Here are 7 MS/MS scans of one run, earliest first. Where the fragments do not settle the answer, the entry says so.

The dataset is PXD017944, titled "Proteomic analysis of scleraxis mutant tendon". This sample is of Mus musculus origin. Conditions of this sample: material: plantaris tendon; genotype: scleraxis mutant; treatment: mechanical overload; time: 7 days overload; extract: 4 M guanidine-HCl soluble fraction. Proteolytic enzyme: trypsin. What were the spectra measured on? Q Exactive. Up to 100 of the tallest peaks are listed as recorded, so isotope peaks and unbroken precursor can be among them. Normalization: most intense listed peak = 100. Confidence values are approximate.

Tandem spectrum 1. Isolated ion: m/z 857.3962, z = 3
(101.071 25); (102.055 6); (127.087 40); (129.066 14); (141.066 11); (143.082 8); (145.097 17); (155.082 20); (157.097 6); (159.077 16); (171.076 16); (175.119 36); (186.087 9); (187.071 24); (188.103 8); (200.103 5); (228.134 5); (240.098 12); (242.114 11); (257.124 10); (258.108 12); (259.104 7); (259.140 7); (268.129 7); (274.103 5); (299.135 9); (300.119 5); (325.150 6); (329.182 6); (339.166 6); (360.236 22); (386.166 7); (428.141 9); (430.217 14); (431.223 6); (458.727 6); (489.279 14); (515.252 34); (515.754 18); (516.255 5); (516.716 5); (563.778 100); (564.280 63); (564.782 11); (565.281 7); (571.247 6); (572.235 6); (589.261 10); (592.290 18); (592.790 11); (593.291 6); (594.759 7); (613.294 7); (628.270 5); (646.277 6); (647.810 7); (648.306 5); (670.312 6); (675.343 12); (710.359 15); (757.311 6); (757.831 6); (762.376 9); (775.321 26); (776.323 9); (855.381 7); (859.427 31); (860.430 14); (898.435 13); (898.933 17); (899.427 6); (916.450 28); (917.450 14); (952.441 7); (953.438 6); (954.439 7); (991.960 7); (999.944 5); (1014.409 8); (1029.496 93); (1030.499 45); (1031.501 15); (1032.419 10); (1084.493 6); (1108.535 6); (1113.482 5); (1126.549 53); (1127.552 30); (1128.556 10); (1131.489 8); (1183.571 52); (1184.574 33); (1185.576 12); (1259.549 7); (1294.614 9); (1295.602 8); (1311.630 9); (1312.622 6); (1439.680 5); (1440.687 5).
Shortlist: not identified
Neutral mass: 2569.167 Da

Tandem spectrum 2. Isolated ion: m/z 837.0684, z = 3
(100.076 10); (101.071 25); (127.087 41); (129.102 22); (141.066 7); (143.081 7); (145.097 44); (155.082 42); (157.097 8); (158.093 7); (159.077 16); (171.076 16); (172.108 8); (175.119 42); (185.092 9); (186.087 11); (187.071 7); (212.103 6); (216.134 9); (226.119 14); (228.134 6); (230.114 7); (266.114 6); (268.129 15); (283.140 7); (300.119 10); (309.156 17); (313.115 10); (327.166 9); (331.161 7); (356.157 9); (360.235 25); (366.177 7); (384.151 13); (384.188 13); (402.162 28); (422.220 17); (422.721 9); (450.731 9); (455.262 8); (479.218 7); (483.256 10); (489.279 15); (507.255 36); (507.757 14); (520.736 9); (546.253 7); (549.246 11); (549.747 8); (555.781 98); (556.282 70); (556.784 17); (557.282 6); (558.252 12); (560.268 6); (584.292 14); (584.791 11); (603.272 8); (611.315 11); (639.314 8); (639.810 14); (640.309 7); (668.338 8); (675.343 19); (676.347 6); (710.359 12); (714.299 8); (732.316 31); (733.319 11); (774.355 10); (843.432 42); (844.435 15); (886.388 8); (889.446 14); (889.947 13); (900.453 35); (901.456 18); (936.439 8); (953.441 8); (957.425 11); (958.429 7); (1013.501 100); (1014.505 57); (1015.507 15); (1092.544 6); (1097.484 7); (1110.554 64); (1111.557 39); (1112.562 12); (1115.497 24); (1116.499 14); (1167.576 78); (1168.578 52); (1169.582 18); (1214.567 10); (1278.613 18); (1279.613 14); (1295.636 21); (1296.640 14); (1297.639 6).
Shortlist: unidentified
Neutral mass: 2508.183 Da

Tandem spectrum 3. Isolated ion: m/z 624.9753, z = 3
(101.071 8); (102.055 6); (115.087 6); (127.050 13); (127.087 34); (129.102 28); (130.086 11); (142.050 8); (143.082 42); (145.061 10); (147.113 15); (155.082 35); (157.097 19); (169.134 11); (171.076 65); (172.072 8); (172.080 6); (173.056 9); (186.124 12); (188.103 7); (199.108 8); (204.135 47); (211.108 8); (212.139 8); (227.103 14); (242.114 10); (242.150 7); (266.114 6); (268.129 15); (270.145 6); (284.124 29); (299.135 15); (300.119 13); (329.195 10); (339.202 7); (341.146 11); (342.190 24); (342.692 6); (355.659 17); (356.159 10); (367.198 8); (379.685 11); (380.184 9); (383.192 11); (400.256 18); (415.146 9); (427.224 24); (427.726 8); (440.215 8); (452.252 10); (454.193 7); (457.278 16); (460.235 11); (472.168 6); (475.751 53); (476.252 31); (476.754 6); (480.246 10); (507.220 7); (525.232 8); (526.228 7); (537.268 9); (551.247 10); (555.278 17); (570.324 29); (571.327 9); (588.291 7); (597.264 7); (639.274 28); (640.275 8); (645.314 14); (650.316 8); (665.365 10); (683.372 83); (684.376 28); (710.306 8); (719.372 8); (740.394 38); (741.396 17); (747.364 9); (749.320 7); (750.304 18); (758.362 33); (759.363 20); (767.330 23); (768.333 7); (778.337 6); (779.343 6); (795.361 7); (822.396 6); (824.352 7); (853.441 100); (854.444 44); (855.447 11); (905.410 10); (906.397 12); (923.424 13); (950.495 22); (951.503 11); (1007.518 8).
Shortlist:
1. VGP(ox)P(ox)GPSGNAGPP(ox)GP(ox)P(ox)GPVGK (70%)
Neutral mass: 1871.904 Da
Labelled peaks:
y9	853.441
y7	683.372
internal-GP(ox)	171.076
y10++	475.751
y2	204.135
y9 isotope	854.444
internal-GP(ox)-CO	143.082
y8	740.394
internal-GP	155.082
internal-GP-CO	127.087
y10++ isotope	476.252
internal-GP(ox)P(ox)	284.124
y6	570.324
y7 isotope	684.376
a2	129.102
y9++	427.224
y7++	342.190
y10	950.495
b2	157.097
y4	400.256
y8 isotope	741.396
y5	457.278
internal-GPSG	299.135
internal-P(ox)GP	268.129
y1	147.113
internal-P(ox)P(ox)	227.103
internal-SG-H2O	127.050
b11	923.424
b11-NH3	906.397
y2-H2O	186.124
y10 isotope	951.503
y9 2nd isotope	855.447
internal-GP(ox)P(ox)G	341.146
y1-NH3	130.086
b4	383.192
internal-PSGN	356.159
internal-PP(ox)GP(ox)P(ox)G	551.247
b11-H2O	905.410
internal-P(ox)P(ox)GPV	480.246
internal-GPS	242.114
internal-SG	145.061
y6 isotope	571.327
b6	537.268
internal-P(ox)GPV	367.198
internal-P(ox)P(ox)GPSG	525.232
internal-GN	172.072
y11	1007.518
b5	440.215
internal-PP(ox)	211.108
internal-P(ox)P(ox)-CO	199.108
y9++ isotope	427.726
a3	242.150
b9	795.361
internal-P(ox)GP(ox)P(ox)G	454.193
y13-NH3++	588.291
internal-P(ox)GPSGN	526.228
y7++ isotope	342.692
b3	270.145
y10++ 2nd isotope	476.754
internal-GP(ox) isotope	172.080
b9-NH3	778.337
b9-NH3 isotope	779.343

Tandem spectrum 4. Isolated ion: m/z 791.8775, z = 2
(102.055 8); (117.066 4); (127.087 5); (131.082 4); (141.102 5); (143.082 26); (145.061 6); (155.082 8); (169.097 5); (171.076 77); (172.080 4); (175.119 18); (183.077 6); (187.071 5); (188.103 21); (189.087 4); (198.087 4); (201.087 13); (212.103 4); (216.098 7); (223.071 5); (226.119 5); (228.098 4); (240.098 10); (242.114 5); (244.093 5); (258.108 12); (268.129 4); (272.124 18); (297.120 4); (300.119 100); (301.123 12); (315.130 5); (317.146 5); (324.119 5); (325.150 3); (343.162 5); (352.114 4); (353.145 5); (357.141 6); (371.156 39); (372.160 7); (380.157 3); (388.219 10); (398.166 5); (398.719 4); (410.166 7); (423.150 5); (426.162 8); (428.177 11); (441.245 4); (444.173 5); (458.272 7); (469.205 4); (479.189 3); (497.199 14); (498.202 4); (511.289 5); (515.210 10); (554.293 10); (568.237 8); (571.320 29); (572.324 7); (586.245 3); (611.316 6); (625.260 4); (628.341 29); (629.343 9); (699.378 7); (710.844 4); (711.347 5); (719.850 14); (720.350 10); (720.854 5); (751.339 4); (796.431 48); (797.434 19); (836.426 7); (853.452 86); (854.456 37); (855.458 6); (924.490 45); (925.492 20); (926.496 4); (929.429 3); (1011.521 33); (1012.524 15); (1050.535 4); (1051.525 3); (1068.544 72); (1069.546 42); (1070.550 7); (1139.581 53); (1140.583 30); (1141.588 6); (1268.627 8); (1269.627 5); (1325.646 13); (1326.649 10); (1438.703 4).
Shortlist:
1. GSP(ox)GEAGSAGPAGP(ox)P(ox)GLR (75%)
Neutral mass: 1581.740 Da
Labelled peaks:
internal-P(ox)GE	300.119
y9	853.452
internal-P(ox)G	171.076
y12	1068.544
y13	1139.581
y8	796.431
y10	924.490
y12 isotope	1069.546
internal-P(ox)GEA	371.156
y9 isotope	854.456
y11	1011.521
y13 isotope	1140.583
y6	628.341
y5	571.320
internal-P(ox)G-CO	143.082
y10 isotope	925.492
y8 isotope	797.434
y1	175.119
y11 isotope	1012.524
y16++	719.850
b6-H2O	497.199
internal-SP(ox)	201.087
y15	1325.646
internal-P(ox)GE isotope	301.123
b3	258.108
internal-P(ox)GEAG	428.177
y15 isotope	1326.649
b3-H2O	240.098
b6	515.210
y16++ isotope	720.350
y5-NH3	554.293
y6 isotope	629.343
y14	1268.627
b5-H2O	426.162
imm(E)	102.055
internal-GP	155.082
internal-P(ox)GEA isotope	372.160
y7	699.378
y4	458.272
y5 isotope	572.324
internal-AGS	216.098
y12 2nd isotope	1070.550
y9-NH3	836.426
y6-NH3	611.316
y13 2nd isotope	1141.588
b2	145.061
internal-SP(ox)-H2O	183.077
y9 2nd isotope	855.458
b4	315.130
internal-GE	187.071
internal-AGP	226.119
y16-H2O++ isotope	711.347
y14 isotope	1269.627
internal-GP-CO	127.087
internal-PA	169.097
b5	444.173
y16++ 2nd isotope	720.854
internal-AGP(ox)	242.114
internal-PA-CO	141.102
internal-P(ox)G isotope	172.080
y12-H2O	1050.535
b4-H2O	297.120
y4-NH3	441.245
internal-AGS-H2O	198.087
a2	117.066
y16-H2O++	710.844
y10 2nd isotope	926.496
b6-H2O isotope	498.202
y16	1438.703
y12-NH3	1051.525

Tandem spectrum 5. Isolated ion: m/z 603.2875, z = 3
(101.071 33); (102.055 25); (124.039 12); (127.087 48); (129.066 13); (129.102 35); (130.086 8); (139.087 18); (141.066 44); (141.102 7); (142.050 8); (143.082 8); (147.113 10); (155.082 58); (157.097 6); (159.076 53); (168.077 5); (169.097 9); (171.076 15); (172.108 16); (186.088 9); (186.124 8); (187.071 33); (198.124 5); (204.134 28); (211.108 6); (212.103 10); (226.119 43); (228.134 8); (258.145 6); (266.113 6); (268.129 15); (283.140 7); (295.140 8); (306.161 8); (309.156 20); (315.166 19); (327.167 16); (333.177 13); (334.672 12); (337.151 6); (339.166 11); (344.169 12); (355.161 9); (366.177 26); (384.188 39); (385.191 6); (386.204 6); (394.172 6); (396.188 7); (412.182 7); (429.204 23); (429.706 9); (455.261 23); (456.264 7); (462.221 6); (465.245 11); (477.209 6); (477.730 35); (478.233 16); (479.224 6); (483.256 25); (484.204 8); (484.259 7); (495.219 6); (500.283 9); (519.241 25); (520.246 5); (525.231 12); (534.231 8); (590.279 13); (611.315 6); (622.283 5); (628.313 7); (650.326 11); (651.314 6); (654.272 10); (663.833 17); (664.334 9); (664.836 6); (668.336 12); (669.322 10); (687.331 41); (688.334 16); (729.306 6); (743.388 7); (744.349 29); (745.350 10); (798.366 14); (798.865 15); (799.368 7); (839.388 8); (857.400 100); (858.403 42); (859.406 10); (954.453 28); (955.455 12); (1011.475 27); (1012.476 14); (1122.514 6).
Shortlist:
1. GEPGATGVQGPP(ox)GPAGEEGK (90%)
Mods: oxidation on P12 | Share of listed intensity explained: 63% | From protein: Collagen alpha-1(I) chain (Col1a1, P11087) | Location: 438-457 | Neutral mass: 1806.841 Da | Stretches of unproven order: G1-E2, P3-A5, T6-V8
Labelled peaks:
y9	857.400
a2	159.076
internal-PGA	226.119
y9 isotope	858.403
y7	687.331
a5	384.188
y1-H2O	129.102
y10++	477.730
b2	187.071
imm(Q)	101.071
y8	744.349
y2	204.134
y10	954.453
y11	1011.475
internal-PGATGV	483.256
imm(E)	102.055
y5	519.241
y9++	429.204
y3-H2O	315.166
y7 isotope	688.334
y10++ isotope	478.233
internal-PGAT	327.167
internal-GPP(ox)	268.129
y11 isotope	1012.476
y3	333.177
y6	590.279
y7++	344.169
y10 isotope	955.455
internal-P(ox)GPAGE	525.231
internal-P(ox)GPA	339.166
y8 isotope	745.350
y1	147.113
b8	669.322
y9 2nd isotope	859.406
y9++ isotope	429.706
internal-EPGA	355.161
y9-H2O	839.388
y2-H2O	186.124
internal-PAGEE	484.204
y1-NH3	130.086
internal-PGATGV isotope	484.259
b5	412.182
internal-QGPP(ox)	396.188
internal-QGP	283.140
y12-NH3	1122.514
a5 isotope	385.191
b3-H2O	266.113
b6-H2O	495.219
internal-TGVQ	386.204
b5-H2O	394.172
b8-H2O	651.314
internal-TGV	258.145
y4	462.221
y5 isotope	520.246

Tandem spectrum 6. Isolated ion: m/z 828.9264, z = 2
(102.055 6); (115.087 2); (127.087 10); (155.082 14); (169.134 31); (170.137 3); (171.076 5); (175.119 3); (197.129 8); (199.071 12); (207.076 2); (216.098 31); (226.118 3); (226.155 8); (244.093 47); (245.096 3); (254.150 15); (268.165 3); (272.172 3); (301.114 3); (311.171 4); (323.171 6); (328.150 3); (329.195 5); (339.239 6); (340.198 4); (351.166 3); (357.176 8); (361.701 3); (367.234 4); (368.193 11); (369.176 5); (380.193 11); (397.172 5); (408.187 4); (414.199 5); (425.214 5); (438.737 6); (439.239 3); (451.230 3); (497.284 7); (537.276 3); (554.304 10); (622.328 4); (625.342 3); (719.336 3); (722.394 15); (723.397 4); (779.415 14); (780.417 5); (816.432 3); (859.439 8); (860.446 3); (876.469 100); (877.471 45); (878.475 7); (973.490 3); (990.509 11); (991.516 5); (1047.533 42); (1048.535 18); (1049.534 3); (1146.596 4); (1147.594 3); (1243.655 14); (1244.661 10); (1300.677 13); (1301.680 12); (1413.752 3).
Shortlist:
1. (cam)-GELGPVGNPGPAGPAGPR (70%)
Neutral mass: 1655.838 Da
Labelled peaks:
y10	876.469
b2	244.093
y10 isotope	877.471
y12	1047.533
a2	216.098
internal-PV-CO	169.134
y12 isotope	1048.535
y8	722.394
internal-GPV	254.150
y9	779.415
internal-GP	155.082
y14	1243.655
y15	1300.677
y15 isotope	1301.680
internal-PVGN	368.193
internal-PGPAG	380.193
y11	990.509
internal-GP-CO	127.087
y6	554.304
y14 isotope	1244.661
y10-NH3	859.439
b3	357.176
internal-PV	197.129
y10 2nd isotope	878.475
y5	497.284
y10++	438.737
imm(E)	102.055
internal-PGPA	323.171
y3	329.195
y9 isotope	780.417
y11 isotope	991.516
b4	414.199
y8 isotope	723.397
y13	1146.596
y14++	622.328
internal-LGPV	367.234
internal-GPVG	311.171
y16	1413.752
y13 isotope	1147.594
y10++ isotope	439.239
b2 isotope	245.096
y12 2nd isotope	1049.534
y1	175.119
internal-LGP	268.165
internal-PAGPAG	451.230
y10-NH3 isotope	860.446
y6-NH3	537.276
internal-PV-CO isotope	170.137
y2	272.172
y11-NH3	973.490
y7	625.342
internal-GPA	226.118

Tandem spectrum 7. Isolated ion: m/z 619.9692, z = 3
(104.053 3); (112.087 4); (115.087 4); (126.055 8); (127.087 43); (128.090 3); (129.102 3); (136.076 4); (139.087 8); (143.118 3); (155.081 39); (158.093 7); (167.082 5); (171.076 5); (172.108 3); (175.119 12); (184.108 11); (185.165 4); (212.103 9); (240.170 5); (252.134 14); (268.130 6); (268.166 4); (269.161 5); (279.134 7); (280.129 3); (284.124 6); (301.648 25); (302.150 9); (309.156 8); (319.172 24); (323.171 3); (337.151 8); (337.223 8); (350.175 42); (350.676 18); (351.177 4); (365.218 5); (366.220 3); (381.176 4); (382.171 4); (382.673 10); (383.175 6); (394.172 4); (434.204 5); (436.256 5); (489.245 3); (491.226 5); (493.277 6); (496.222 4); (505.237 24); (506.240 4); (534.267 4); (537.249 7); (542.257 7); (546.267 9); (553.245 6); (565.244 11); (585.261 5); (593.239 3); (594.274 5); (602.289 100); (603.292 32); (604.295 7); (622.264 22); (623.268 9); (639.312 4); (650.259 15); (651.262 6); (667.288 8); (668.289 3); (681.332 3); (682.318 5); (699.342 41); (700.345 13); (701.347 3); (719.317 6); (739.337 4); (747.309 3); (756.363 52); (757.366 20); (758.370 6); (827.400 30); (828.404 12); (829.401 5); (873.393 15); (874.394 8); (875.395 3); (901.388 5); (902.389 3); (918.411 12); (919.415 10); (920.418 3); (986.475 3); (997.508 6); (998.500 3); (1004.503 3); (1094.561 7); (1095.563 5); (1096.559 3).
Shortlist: not identified
Neutral mass: 1856.886 Da